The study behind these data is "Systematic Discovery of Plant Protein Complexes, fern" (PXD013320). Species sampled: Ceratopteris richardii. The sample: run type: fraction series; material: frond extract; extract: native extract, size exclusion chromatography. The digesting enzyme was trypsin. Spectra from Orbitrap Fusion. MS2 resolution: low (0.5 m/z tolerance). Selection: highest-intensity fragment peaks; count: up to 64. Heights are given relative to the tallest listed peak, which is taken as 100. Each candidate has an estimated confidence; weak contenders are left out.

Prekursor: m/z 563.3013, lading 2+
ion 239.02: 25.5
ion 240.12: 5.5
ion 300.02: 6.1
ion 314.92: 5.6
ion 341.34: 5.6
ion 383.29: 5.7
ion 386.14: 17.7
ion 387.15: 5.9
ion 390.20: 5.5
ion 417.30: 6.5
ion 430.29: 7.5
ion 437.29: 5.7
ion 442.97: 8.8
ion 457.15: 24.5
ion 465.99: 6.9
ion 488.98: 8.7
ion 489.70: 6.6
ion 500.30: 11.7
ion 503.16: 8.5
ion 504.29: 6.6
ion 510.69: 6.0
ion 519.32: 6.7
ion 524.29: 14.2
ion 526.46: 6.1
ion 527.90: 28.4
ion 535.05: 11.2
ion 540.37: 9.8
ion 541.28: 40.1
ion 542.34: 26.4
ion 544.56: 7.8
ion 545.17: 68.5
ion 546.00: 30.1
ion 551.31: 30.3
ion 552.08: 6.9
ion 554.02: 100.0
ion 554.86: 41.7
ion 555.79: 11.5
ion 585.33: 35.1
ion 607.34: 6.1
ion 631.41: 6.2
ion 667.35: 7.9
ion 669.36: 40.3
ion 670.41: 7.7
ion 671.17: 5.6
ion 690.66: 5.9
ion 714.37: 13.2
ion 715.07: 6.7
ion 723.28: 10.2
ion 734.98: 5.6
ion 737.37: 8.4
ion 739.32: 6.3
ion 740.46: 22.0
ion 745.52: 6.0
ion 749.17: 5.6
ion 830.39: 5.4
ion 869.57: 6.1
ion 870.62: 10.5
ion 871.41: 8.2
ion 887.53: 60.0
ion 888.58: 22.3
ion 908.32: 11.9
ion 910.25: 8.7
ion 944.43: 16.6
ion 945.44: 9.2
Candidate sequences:
1. VLSLQQAFGY [very strong, 99%]
Mods: none
Calculated monoisotopic mass: 1124.5866 Da
Mass error: +1.3 ppm
Matched intensity: 47%
Protein: glutamate synthase (ferredoxin) (KP509_38G027700, A0A8T2Q2J3)
Residues: 545-554
Residues whose order the peaks leave open: V1-S3, L4-Q5
Peak identities: 554.02: p-H2O^2 | 887.53: b_8 | 669.36: b_6 | 541.28: b_5 | 585.33: y_5 | 239.02: y_2 | 457.15: y_4 | 888.58: b_8 iso1 | 740.46: b_7 | 386.14: y_3 | 944.43: b_9 | 524.29: b_5-NH3 | 723.28: b_7-NH3 | 945.44: b_9 iso1 | 670.41: b_6 iso1 | 300.02: b_3 | 869.57: b_8-H2O | 387.15: y_3 iso1